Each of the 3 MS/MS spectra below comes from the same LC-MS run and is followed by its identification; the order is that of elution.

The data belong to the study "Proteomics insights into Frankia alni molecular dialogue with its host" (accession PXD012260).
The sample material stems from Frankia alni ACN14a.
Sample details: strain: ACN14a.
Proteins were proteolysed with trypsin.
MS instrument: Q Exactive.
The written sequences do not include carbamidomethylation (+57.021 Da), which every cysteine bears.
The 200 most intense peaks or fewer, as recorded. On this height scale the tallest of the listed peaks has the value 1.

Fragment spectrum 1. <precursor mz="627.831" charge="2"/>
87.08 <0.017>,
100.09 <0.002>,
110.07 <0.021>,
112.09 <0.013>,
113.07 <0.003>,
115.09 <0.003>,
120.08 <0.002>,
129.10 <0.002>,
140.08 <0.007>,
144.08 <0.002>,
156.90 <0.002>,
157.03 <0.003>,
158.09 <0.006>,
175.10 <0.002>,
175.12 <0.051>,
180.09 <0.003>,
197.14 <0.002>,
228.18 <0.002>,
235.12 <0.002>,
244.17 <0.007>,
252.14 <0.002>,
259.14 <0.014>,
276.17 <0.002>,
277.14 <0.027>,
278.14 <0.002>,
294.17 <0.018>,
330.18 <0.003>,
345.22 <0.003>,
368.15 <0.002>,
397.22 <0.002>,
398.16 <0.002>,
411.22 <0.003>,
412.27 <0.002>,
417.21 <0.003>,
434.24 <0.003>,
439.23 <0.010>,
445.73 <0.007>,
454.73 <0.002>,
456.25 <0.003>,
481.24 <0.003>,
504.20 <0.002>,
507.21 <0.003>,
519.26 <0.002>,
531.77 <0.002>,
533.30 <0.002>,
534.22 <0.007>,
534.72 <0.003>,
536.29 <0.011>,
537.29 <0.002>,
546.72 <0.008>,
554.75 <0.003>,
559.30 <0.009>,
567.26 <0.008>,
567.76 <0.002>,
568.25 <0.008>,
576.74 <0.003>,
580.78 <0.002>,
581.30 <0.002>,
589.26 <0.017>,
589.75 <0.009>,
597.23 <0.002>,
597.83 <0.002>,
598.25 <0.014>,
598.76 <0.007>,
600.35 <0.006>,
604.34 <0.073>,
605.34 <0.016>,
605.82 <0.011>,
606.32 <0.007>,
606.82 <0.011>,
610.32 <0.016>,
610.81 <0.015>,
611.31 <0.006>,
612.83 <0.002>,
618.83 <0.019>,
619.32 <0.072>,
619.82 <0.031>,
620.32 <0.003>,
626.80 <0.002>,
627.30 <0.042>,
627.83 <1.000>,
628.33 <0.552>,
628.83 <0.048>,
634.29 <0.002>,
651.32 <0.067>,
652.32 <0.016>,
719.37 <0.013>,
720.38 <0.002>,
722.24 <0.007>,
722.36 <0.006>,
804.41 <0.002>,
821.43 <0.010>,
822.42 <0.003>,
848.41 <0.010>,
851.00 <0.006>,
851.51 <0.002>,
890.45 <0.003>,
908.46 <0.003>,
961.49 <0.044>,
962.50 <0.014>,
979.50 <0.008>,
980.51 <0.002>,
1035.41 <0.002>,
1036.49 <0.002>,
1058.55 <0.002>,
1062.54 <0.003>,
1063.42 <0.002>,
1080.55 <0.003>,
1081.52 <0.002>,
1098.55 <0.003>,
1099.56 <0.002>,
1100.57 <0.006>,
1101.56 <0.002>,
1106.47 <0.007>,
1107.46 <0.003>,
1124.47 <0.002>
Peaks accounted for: y(1) +R = 175.12, y(2) +T = 276.17, y(4) +SA = 434.24, y(5) +V = 533.30, y(6) +A = 604.34, y(7) +D = 719.37, y(8) +E = 848.41, y(9) +L = 961.49, y(10)²⁺ +R = 559.30, b(2) +HR = 294.17, b(4) +LE = 536.29, b(5) +D = 651.32, b(6) +A = 722.36, b(7) +V = 821.43, b(7)²⁺ = 411.22, b(8) +S = 908.46, b(8)²⁺ = 454.73, b(9) +A = 979.50, y(1)-NH3 = 158.09, y(2)-NH3 = 259.14, y(3)-NH3 = 330.18, y(4)-NH3 = 417.21, y(10)-NH3 = 1100.57, b(2)-NH3 = 277.14, b(4)-NH3 = 519.26, b(5)-NH3 = 634.29, b(7)-NH3 = 804.41, b(8)-H2O = 890.45, b(8)-H2O²⁺ = 445.73, b(10)-H2O = 1062.54, b(10)-H2O²⁺ = 531.77, parent-NH3²⁺ = 619.32, parent²⁺ = 627.83, imm H = 110.07, imm R-NH3 = 112.09, b(2)-NH3 isotope = 278.14, b(4) isotope = 537.29, y(6) isotope = 605.34, parent-NH3²⁺ isotope = 619.82, parent-NH3²⁺ 2nd isotope = 620.32, parent²⁺ isotope = 628.33, parent²⁺ 2nd isotope = 628.83, b(5) isotope = 652.32, y(7) isotope = 720.38, y(9) isotope = 962.50, b(9) isotope = 980.51
Leading candidate: HRLEDAVSATR - 99%
Formula: C51H87N19O18
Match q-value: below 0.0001
Taxon: Frankia alni

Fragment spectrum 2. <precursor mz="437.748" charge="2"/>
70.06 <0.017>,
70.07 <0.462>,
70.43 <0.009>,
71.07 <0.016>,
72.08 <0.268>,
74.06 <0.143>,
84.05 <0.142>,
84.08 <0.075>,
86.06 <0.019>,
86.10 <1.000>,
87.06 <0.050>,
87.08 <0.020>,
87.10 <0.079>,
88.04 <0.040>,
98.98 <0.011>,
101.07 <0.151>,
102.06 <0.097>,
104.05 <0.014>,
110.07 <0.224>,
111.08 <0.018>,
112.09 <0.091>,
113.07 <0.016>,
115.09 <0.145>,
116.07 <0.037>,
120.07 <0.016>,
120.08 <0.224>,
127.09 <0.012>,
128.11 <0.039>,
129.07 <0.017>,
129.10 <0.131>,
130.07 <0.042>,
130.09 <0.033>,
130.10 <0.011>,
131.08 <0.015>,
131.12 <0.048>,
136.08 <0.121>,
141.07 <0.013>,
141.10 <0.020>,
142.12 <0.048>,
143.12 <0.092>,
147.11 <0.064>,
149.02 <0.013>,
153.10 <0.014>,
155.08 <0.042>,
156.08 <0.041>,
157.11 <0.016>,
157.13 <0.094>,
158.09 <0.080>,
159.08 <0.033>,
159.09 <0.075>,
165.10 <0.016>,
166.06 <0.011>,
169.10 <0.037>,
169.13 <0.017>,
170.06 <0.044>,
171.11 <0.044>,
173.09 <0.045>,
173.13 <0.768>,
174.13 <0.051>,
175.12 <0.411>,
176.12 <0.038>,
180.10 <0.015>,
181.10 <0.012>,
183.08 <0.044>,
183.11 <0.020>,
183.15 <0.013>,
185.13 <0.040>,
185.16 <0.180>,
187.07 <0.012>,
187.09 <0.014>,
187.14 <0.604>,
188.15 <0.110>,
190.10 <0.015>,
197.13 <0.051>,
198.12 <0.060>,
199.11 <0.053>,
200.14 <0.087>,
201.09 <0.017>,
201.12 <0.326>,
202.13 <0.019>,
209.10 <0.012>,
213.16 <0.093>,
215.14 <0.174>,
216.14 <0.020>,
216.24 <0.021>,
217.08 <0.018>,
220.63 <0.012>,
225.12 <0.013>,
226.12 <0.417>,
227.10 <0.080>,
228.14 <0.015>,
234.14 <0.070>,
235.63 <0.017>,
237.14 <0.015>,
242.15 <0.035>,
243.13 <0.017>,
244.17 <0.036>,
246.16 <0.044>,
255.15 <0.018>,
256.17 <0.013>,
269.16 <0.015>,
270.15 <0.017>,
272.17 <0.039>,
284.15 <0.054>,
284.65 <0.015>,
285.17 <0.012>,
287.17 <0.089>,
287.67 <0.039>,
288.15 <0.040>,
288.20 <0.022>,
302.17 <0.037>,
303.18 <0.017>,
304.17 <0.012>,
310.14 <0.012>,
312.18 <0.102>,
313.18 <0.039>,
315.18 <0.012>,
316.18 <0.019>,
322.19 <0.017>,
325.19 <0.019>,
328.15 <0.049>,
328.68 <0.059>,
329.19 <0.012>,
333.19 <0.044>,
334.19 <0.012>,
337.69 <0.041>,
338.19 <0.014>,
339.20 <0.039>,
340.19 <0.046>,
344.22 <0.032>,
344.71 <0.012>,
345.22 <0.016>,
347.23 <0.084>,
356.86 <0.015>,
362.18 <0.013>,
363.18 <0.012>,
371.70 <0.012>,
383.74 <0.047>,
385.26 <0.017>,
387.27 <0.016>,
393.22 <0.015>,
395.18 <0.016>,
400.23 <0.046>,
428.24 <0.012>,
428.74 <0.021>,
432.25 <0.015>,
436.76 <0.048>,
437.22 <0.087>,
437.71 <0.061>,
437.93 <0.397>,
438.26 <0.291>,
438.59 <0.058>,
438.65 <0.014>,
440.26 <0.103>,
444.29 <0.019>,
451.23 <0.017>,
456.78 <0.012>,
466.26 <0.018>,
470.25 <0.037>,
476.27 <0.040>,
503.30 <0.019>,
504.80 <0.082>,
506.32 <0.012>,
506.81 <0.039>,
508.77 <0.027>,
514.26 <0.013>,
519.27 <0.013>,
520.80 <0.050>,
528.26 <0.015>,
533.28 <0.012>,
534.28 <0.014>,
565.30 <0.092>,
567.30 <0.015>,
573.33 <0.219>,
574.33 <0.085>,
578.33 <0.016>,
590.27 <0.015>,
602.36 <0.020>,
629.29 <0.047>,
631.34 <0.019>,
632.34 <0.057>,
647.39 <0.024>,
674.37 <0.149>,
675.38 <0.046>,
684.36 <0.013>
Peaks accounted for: y(1) +K = 147.11, y(2) +S = 234.14, y(3) +L = 347.23, y(4) +E = 476.27, y(5) +P = 573.33, y(5)²⁺ = 287.17, y(6) +T = 674.37, y(6)²⁺ = 337.69, b(2) +SL = 201.12, b(3) +T = 302.17, b(5) +PE = 528.26, y(1)-H2O = 129.10, y(1)-NH3 = 130.09, y(6)-H2O²⁺ = 328.68, b(2)-H2O = 183.11, a(2) = 173.13, parent-H2O²⁺ = 428.74, internal TPE-H2O = 310.14, internal TPE = 328.15, internal PEL = 340.19, imm P = 70.07, imm T = 74.06, imm E-H2O = 84.05, imm K-NH3 = 84.08, imm L/I = 86.10, imm E = 102.06, imm P isotope = 71.07, imm L/I isotope = 87.10, a(2) isotope = 174.13, b(2) isotope = 202.13, y(5)²⁺ isotope = 287.67, b(3) isotope = 303.18, y(6)-H2O²⁺ isotope = 329.19, y(6)²⁺ isotope = 338.19, y(5) isotope = 574.33, y(6) isotope = 675.38
Leading candidate: SLTPELSK - 99%
Formula: C38H67N9O14
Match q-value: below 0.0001
Taxon: Frankia alni

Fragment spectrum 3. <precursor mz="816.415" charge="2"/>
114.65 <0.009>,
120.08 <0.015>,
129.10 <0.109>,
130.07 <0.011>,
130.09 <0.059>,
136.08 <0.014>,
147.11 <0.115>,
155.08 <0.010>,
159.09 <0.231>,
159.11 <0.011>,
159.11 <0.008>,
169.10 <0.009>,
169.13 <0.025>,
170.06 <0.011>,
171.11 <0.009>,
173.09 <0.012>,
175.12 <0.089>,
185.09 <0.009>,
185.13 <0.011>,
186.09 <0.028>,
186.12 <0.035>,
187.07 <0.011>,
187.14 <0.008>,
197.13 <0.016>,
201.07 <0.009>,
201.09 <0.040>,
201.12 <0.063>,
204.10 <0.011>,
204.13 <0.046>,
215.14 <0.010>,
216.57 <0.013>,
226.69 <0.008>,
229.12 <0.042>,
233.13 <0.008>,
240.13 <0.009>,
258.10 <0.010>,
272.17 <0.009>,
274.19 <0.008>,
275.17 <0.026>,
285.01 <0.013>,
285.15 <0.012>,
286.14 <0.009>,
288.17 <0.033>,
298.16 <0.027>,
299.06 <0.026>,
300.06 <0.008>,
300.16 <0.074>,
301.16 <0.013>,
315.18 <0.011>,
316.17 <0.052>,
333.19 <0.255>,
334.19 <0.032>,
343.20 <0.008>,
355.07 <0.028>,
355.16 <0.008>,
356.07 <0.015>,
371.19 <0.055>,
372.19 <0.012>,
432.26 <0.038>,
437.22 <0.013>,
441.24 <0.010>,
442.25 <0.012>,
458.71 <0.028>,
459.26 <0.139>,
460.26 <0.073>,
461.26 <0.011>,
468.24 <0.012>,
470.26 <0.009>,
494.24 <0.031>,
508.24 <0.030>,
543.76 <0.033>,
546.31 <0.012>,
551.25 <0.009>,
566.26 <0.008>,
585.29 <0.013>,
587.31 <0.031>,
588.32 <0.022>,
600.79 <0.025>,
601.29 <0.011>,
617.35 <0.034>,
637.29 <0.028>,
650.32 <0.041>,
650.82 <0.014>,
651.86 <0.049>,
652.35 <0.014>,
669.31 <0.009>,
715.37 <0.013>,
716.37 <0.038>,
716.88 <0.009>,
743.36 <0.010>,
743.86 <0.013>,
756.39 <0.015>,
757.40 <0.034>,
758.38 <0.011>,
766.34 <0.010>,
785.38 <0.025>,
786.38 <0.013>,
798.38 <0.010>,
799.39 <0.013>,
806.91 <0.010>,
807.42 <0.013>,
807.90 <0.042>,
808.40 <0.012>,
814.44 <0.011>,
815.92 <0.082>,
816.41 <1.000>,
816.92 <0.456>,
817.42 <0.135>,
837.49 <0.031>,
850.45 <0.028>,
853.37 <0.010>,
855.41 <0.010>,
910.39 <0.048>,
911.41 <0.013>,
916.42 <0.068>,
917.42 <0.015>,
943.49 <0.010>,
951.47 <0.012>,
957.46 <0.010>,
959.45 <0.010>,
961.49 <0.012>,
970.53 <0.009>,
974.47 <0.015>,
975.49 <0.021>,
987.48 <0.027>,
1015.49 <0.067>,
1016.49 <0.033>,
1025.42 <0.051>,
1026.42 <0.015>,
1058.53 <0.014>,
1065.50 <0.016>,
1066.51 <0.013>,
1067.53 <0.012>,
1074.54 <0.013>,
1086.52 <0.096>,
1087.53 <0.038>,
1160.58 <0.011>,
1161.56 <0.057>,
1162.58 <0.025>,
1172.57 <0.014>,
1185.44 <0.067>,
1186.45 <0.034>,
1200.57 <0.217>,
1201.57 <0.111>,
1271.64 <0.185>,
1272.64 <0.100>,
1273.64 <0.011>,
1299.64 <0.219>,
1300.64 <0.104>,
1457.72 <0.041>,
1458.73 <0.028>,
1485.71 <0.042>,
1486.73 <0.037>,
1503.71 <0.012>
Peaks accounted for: y(1) +K = 147.11, y(2) +W = 333.19, y(3) +V = 432.26, y(4) +N = 546.31, y(5) +A = 617.35, y(11)²⁺ = 651.86, y(12)²⁺ +E = 716.37, b(2) +AE = 201.09, b(5) +EVR = 585.29, b(7) +AE = 785.38, b(8) +M = 916.42, b(8)²⁺ = 458.71, b(9) +V = 1015.49, b(9)²⁺ = 508.24, b(10) +A = 1086.52, b(10)²⁺ = 543.76, b(11) +N = 1200.57, b(11)²⁺ = 600.79, b(12) +V = 1299.64, b(12)²⁺ = 650.32, b(13) +W = 1485.71, b(13)²⁺ = 743.36, y(1)-H2O = 129.10, y(1)-NH3 = 130.09, y(2)-H2O = 315.18, y(2)-NH3 = 316.17, y(8)-NH3 = 959.45, a(2) = 173.09, a(10) = 1058.53, a(11) = 1172.57, a(12) = 1271.64, a(13) = 1457.72, parent-H2O²⁺ = 807.42, parent-NH3²⁺ = 807.90, parent²⁺ = 816.41, internal VA = 171.11, internal AN = 186.09, internal EV-CO = 201.12, internal EV = 229.12, internal VAN = 285.15, imm W = 159.09, y(2) isotope = 334.19, b(11)²⁺ isotope = 601.29, b(12)²⁺ isotope = 650.82, y(11)²⁺ isotope = 652.35, b(13)²⁺ isotope = 743.86, b(7) isotope = 786.38, parent-NH3²⁺ isotope = 808.40, parent²⁺ isotope = 816.92, parent²⁺ 2nd isotope = 817.42, b(8) isotope = 917.42, b(9) isotope = 1016.49, b(10) isotope = 1087.53, b(11) isotope = 1201.57, a(12) isotope = 1272.64, a(12) 2nd isotope = 1273.64, b(12) isotope = 1300.64, a(13) isotope = 1458.73
Leading candidate: AEEVRAEMVANVWK - 99%
Formula: C71H114N20O22S
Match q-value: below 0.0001
Taxon: Frankia alni
Probable second peptide in the scan: ADLAVSVCVQGAPGTGK, 2+, precursor 815.42. Ions: b(2) = 187.07, y(2) = 204.13, b(3) = 300.16, b(4) = 371.19, y(5) = 459.26, y(7) = 587.31, y(8) = 715.37, y(9) = 814.44, y(10) = 974.47